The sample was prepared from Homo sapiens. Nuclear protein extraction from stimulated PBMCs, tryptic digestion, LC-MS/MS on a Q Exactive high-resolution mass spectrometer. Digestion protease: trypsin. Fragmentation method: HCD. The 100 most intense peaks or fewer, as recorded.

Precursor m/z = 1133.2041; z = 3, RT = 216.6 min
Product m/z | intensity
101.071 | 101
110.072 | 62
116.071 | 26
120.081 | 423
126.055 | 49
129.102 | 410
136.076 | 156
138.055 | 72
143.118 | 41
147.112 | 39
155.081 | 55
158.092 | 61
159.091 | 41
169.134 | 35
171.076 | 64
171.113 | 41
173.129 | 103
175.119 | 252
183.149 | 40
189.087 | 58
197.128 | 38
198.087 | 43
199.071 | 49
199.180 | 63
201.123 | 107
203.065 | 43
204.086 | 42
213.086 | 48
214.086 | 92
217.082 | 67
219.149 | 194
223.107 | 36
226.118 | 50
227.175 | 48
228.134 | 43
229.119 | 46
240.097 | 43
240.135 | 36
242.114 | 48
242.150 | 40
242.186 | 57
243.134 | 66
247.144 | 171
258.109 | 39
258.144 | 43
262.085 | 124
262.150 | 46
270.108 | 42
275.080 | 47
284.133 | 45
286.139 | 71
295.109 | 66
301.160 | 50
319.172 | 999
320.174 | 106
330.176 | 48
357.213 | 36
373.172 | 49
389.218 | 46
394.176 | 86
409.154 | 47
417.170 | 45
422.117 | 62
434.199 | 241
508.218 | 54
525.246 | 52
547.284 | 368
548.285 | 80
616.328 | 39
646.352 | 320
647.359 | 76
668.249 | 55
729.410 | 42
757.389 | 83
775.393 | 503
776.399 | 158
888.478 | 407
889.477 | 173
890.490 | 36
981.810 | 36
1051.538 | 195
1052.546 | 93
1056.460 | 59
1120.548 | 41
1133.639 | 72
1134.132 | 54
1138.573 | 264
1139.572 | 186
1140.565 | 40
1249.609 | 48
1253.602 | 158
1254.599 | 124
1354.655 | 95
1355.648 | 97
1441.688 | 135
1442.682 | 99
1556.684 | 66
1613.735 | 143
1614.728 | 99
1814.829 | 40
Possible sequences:
* VFM[Oxidation]NC[Carbamidomethyl]AGFLKIDTASLGDSTDSYIEVLDGSR | 99%
Modified residues: oxidation on M3 and carbamidomethylation on C5; Calculated mass: 3396.5854 Da; Mass error: +1.5 ppm; From protein: Transcription elongation factor SPT6 (SUPT6H, Q7KZ85); Residues: 1027-1057; Species: Homo sapiens; Observed mass: 3396.590 Da; Order not fixed by the main ion series: V1-F2, A6-L9, K10-L16, G17-D18
Marked peaks: 175.119 [y1]; 262.150 [y2]; 319.172 [y3]; 434.199 [y4]; 547.284 [y5]; 646.352 [y6]; 775.393 [y7]; 888.478 [y8]; 1051.538 [y9]; 1138.573 [y10]; 1253.602 [y11]; 1354.655 [y12]; 1441.688 [y13]; 1613.735 [y15]; 247.144 [b2]; 394.176 [b3]; 508.218 [b4]; 668.249 [b5]; 1056.460 [b9]; 158.092 [y1-NH3]; 301.160 [y3-H2O]; 417.170 [y4-NH3]; 757.389 [y7-H2O]; 1120.548 [y10-H2O]; 219.149 [a2]; 143.118 [internal LG-CO]; 171.076 [internal ST-H2O]; 171.113 [internal LG]; 173.129 [internal SL-CO]; 189.087 [internal ST]; 199.071 [internal DT-H2O]; 201.123 [internal SL]; 203.065 [internal DS]; 217.082 [internal DT]; 229.119 [internal ID]; 240.135 [internal SLG-H2O]; 242.186 [internal LK]; 243.134 [internal IE]; 258.144 [internal SLG]; 262.085 [internal M[Oxidation]N]; 275.080 [internal NC[Carbamidomethyl]]; 286.139 [internal LGD]; 295.109 [internal FM[Oxidation]]; 357.213 [internal KID]; 373.172 [internal SLGD]; 389.218 [internal AGFL]; 409.154 [internal FM[Oxidation]N]; 422.117 [internal M[Oxidation]NC[Carbamidomethyl]]; 120.081 [imm. F]; 136.076 [imm. Y]; 320.174 [y3 M+1]; 548.285 [y5 M+1]; 647.359 [y6 M+1]; 776.399 [y7 M+1]; 889.477 [y8 M+1]; 1052.546 [y9 M+1]; 1139.572 [y10 M+1]; 1140.565 [y10 M+2]; 1254.599 [y11 M+1]; 1355.648 [y12 M+1]; 1442.682 [y13 M+1]; 1614.728 [y15 M+1]